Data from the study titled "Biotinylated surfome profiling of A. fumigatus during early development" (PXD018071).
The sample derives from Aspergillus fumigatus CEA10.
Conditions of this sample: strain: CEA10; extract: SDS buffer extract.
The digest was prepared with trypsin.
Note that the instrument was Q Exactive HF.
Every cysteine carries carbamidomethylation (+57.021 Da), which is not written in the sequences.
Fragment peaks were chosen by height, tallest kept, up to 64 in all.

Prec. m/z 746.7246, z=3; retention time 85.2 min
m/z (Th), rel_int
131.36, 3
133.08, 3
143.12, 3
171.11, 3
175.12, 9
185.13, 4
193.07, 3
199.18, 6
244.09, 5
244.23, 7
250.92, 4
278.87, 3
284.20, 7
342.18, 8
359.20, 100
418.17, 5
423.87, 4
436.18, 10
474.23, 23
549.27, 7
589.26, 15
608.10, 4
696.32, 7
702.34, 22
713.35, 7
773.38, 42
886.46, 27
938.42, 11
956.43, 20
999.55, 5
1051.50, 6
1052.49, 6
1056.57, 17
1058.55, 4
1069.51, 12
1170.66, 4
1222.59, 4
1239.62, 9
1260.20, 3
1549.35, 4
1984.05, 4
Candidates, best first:
1. QPGSTLEAGDILGILALDDPSR - 0.99
Modified residues: none | Molecular formula: C96H160N26O35 | Monoisotopic mass: 2237.1539 Da | Error: -0.9 ppm | Share of listed intensity explained: 83% | Cleavages seen: 12 of 21 | Protein: Acetyl-CoA carboxylase (CUT6, A0A9P8NP38) | Residues: 746-767 | Precursor neutral mass: 2237.152 Da | Order taken from the database: Q1-E7, A8-D10, P20-S21
Labelled peaks:
y_1 175.12
y_3 359.20
y_4 474.23
y_5 589.26
y_6 702.34
y_7 773.38
y_8 886.46
y_9 999.55
y_10 1056.57
b_7 713.35
b_10 956.43
b_11 1069.51
b_13 1239.62
y_3-17 342.18
b_7-17 696.32
b_10-18 938.42
b_11-18 1051.50
b_11-17 1052.49
b_13-17 1222.59
internal LG-28 143.12
internal LG 171.11
internal LA 185.13
internal AGD 244.09
internal ILG 284.20